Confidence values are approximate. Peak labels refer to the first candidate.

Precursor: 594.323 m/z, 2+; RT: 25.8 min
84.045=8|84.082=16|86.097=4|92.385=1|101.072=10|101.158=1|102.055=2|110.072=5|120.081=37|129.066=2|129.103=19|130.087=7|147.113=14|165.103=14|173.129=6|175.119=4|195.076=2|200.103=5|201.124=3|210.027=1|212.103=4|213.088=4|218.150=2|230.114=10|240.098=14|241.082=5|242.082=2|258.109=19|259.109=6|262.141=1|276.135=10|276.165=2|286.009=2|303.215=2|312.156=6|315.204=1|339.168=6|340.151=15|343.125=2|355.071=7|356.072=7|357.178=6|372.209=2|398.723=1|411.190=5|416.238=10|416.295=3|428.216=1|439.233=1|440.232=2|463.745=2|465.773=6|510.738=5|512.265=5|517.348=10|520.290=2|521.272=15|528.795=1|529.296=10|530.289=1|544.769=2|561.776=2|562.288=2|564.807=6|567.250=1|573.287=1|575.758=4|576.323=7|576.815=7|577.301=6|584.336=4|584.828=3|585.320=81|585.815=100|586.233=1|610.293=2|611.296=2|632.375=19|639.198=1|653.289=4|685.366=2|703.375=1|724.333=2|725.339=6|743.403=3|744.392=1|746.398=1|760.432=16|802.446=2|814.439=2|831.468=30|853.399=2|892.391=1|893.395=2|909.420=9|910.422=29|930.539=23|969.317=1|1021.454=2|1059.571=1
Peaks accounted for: 147.113 -> y1 +K, 303.215 -> y2 +R, 416.295 -> y3 +L, 517.348 -> y4 +T, 632.375 -> y5 +D, 760.432 -> y6 +Q, 831.468 -> y7 +A, 416.238 -> y7^2+, 930.539 -> y8 +V, 465.773 -> y8^2+, 1059.571 -> y9 +E, 530.289 -> y9^2+, 258.109 -> b2 +QE, 357.178 -> b3 +V, 428.216 -> b4 +A, 521.272 -> b9^2+, 129.103 -> y1-H2O, 130.087 -> y1-NH3, 743.403 -> y6-NH3, 372.209 -> y6-NH3^2+, 814.439 -> y7-NH3, 240.098 -> b2-H2O, 241.082 -> b2-NH3, 339.168 -> b3-H2O, 340.151 -> b3-NH3, 411.190 -> b4-NH3, 653.289 -> b6-H2O, 512.265 -> b9-H2O^2+, 101.072 -> a1, 230.114 -> a2, 585.320 -> precursor-H2O^2+, 585.815 -> precursor-NH3^2+, 200.103 -> int AQ, 84.045 -> imm(E-H2O), 84.082 -> imm(K-NH3), 86.097 -> imm(L/I), 102.055 -> imm(E)
Possible identities:
1. QEVAQDTLRK, probability 0.99
Mods: none; Matched intensity: 65%; Bond coverage: 9 of 9; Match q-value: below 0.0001; Observed mass: 1186.631 Da

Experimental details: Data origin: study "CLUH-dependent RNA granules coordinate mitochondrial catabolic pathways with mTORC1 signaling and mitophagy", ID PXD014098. Organism: Mus musculus. The study asks how the mRNA-binding protein CLUH organises mitochondrial metabolism in liver cells in response to nutrients. Label-free proteomics compared primary hepatocytes from liver-specific Cluh knockout mice and wild-type littermates, under basal glucose-rich medium and after 2 h of HBSS starvation. Conditions of this sample: material: primary hepatocytes; genotype: liver-specific Cluh knockout. Proteolysis: trypsin. Recorded with HCD fragmentation (instrument: Q Exactive).